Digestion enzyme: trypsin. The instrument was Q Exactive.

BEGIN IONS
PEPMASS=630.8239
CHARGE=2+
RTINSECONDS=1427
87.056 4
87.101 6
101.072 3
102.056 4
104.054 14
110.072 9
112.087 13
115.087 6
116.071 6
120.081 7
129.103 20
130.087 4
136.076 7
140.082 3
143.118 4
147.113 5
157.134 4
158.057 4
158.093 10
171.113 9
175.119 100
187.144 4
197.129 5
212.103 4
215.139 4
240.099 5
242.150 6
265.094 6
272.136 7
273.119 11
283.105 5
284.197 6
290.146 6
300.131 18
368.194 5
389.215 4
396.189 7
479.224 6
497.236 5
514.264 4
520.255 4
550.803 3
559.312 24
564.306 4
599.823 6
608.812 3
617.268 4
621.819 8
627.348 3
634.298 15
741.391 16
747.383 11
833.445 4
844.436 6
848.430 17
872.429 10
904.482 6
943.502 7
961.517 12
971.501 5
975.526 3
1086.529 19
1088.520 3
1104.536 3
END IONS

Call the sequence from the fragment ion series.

The neutral mass of the precursor (m/z 630.8239, 2+) is 1259.633 Da.

y ions, from the C-terminus, starting at water plus a proton (19.018):
y1 175.119: +156.101 = R
y2 290.146: +115.027 = D
y3 389.215: +99.069 = V
y4 520.255: +131.040 = M
y5 634.298: +114.043 = N
y6 747.383: +113.085 = L/I
y7 848.430: +101.047 = T
y8 961.517: +113.087 = L/I
Whole peptide (MH+) minus the last y ion: 299.12 = a gap that this step does not resolve

Reading from the N-terminal end, the b series starts at a proton (1.007):
b? 300.131: +299.124 = a gap that this step does not resolve
b? 514.264: +214.133 = perhaps L/I + T (order unknown)
b? 627.348: +113.084 = L/I
b? 741.391: +114.043 = N
b? 872.429: +131.038 = M
b? 971.501: +99.072 = V
b? 1086.529: +115.028 = D
Step from the last b ion to MH+ less water: 156.10 = R

Combined: [299.124]LTLNMVDR. These steps give only the mass of each gap. I and L are not distinguished.

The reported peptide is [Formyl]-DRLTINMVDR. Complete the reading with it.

Gap 299.124 -> [Formyl]-DR (299.123)
The whole peptide comes to 1259.629 Da, against 1259.633 measured.

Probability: 0.90
Labelled peaks: y1 = 175.119, y9++ = 559.312, b9 = 1086.529, b2 = 300.131, y7 = 848.430, b6 = 741.391, y5 = 634.298, M immonium = 104.054, R-NH3 immonium = 112.087, y8 = 961.517, y6 = 747.383, y2-NH3 = 273.119, b7 = 872.429, y1-NH3 = 158.093, parent-H2O++ = 621.819, b3-NH3 = 396.189, a2 = 272.136, y8-H2O = 943.502, y2 = 290.146, a7 = 844.436, b2-NH3 = 283.105, b4-NH3 = 497.236, int LT-H2O = 197.129, b8 = 971.501, int LT-CO = 187.144, y5-NH3 = 617.268, y4 = 520.255, y3 = 389.215, int LT = 215.139, b4 = 514.264, N immonium = 87.056, y9-NH3++ = 550.803, b5 = 627.348